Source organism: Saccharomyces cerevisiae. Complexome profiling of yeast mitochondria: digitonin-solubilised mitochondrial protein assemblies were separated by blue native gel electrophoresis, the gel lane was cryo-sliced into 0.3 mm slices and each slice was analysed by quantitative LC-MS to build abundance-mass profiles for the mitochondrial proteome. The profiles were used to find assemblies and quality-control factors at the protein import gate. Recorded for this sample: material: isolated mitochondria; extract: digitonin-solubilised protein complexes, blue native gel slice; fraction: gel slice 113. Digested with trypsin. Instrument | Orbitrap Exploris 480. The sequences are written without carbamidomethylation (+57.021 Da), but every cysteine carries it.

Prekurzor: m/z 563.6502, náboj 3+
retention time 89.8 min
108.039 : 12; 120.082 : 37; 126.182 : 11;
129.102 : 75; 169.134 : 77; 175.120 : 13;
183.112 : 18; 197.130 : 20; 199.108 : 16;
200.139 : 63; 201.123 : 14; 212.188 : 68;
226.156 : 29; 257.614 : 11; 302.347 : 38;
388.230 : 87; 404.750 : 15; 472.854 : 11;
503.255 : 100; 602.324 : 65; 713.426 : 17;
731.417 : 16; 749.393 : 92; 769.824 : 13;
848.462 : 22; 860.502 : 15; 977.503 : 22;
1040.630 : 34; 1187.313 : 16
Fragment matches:
175.120 y1 +R
388.230 y4 +GGV
503.255 y5 +D
602.324 y6 +V
749.393 y7 +F
848.462 y8 +V
977.503 y9 +E
200.139 a2
120.082 F immonium
Shortlist: {"NLKDKLEVFVDGGVR": 0.99}
Mods: none; Formula: C75H125N21O23; Backbone bonds with an ion: 7 of 14; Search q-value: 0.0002; Neutral mass: 1687.929 Da; Stretches of unproven order: N1-L6, G12-V14